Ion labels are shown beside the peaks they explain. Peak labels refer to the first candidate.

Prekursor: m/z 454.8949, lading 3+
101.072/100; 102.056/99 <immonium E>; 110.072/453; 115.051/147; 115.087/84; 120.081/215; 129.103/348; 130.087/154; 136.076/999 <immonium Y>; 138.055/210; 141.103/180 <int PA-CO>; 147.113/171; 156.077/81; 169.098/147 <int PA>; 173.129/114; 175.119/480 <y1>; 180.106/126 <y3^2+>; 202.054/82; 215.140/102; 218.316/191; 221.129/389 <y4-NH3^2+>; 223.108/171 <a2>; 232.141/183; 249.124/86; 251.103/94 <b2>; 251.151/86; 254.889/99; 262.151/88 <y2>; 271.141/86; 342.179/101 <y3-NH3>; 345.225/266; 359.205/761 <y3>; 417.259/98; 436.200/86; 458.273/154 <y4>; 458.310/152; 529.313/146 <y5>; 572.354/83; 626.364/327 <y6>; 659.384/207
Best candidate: YSDEK(+114.04)PAVPSR
Certainty: almost certain
Not ruled out: none found
Modified residues: a diglycine remnant of ubiquitin on K5; Formula: C58H91N17O21; Monoisotopic mass: 1361.6575 Da; Error: +3.9 ppm; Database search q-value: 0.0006; From protein: Layilin (LAYN, Q6UX15); Location: 186-196; Species: Homo sapiens; Measured neutral mass: 1361.663 Da; Stretches of unproven order: Y1-S2, D3-K5

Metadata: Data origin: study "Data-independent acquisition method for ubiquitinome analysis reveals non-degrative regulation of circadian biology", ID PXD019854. Sample from Homo sapiens. Recorded for this sample: strain: U2OS; material: cells; treatment: MG132 (proteasome inhibitor); dose: 10 µM; time: 4 h; medium: DMEM with 10% fetal bovine serum; extract: diGly (K-ε-GG) antibody enrichment; fraction: pool P2. The sample was digested using trypsin. Which instrument and fragmentation? Q Exactive and HCD.